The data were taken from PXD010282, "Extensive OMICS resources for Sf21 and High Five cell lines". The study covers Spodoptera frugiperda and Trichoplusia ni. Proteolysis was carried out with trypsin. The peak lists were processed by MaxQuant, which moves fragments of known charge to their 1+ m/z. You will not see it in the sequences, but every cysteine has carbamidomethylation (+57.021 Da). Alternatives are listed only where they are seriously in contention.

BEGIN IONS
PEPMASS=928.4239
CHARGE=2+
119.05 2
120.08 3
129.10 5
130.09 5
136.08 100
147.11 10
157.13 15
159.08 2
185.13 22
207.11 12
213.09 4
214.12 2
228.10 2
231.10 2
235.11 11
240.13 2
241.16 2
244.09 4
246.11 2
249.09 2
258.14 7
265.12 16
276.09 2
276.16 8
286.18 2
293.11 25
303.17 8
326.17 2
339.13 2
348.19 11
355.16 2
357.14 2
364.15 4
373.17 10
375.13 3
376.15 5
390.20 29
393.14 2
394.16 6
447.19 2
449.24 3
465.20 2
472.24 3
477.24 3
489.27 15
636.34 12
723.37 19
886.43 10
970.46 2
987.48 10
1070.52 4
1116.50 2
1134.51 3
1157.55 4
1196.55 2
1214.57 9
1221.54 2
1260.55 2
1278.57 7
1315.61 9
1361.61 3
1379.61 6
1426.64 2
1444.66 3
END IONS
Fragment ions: y1 +K at 147.11, y2 +E at 276.16, y3 +N at 390.20, y4 +V at 489.27, y5 +F at 636.34, y6 +S at 723.37, y7 +Y at 886.43, y8 +T at 987.48, y9 +M[+15.9949] at 1134.51, y10 +S at 1221.54, y11 +G at 1278.57, y12 +T at 1379.61, b2 +LA at 185.13, b3 +Y at 348.19, b4 +E at 477.24, y1-H2O at 129.10, y1-NH3 at 130.09, y2-H2O at 258.14, y3-NH3 at 373.17, y4-NH3 at 472.24, y8-NH3 at 970.46, y9-CH4SO at 1070.52, y9-H2O at 1116.50, y10-CH4SO at 1157.55, y11-CH4SO at 1214.57, y11-H2O at 1260.55, y12-CH4SO at 1315.61, y12-H2O at 1361.61, y13-CH4SO at 1444.66, a2 at 157.13, a4 at 449.24, internal TG at 159.08, internal AY-CO at 207.11, internal ET-H2O at 213.09, internal VN at 214.12, internal TGS-H2O at 228.10, internal ET at 231.10, internal AY at 235.11, internal NE at 244.09, internal TGS at 246.11, internal M[+15.9949]T at 249.09, internal TY at 265.12, internal YE at 293.11, internal AYE at 364.15, internal YET-H2O at 376.15, internal TGSM[+15.9949] at 393.14, internal YET at 394.16, internal AYET at 465.20, F immonium at 120.08, Y immonium at 136.08
Best candidate: LAYETGSM[+15.9949]TYSFVNEK
Confidence: 99%
Share of listed intensity explained: 93% | Bond coverage: 14 of 15 | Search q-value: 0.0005